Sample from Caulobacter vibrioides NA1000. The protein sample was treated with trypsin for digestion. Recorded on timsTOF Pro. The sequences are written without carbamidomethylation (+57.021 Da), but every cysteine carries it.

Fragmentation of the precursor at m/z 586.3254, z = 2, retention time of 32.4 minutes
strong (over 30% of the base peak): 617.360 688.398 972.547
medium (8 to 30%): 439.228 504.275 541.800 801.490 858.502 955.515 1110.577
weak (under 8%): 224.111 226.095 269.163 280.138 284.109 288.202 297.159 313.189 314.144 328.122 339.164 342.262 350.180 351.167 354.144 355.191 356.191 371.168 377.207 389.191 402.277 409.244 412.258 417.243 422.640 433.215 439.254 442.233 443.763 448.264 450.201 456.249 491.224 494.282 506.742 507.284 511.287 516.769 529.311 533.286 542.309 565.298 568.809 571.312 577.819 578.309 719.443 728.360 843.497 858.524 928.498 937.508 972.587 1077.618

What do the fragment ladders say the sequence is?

Precursor m/z 586.3254 at 2+ works out to 1170.636 Da neutral mass.

Series: y; read from: C-terminus; start: water plus a proton (19.018):
y2 288.202: +269.184 = a gap consistent with L/I + R
y3 417.243: +129.041 = E
y4 504.275: +87.032 = S
y5 617.360: +113.085 = L/I
y6 688.398: +71.038 = A
y7 801.490: +113.092 = L/I
y8 858.502: +57.012 = G
y9 972.547: +114.045 = N
Beyond the last y ion, up to the whole peptide (MH+): 199.10 = a gap consistent with A + Q

b ions: N-terminus first, starting mass one proton (1.007):
b 314.144: +313.137 = a gap (residues unknown)
b 371.168: +57.024 = G

That gives [199.10]NGLALSE[269.184]; these steps do not settle the rest. I and L are not distinguished.

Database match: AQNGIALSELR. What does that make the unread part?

AQ accounts for the 199.10 gap (calc. 199.096).
LR accounts for the 269.184 gap (calc. 269.185).
Whole peptide: calculated 1170.636 Da, measured 1170.636.

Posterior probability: 99%
Fragment assignments: 688.398: y6 | 972.547: y9 | 617.360: y5 | 504.275: y4 | 858.502: y8 | 801.490: y7 | 541.800: y10-H2O²⁺ | 955.515: y9-NH3 | 371.168: b4 | 288.202: y2 | 577.819: parent-NH3²⁺ | 314.144: b3 | 354.144: b4-NH3 | 356.191: int(NGIA) | 417.243: y3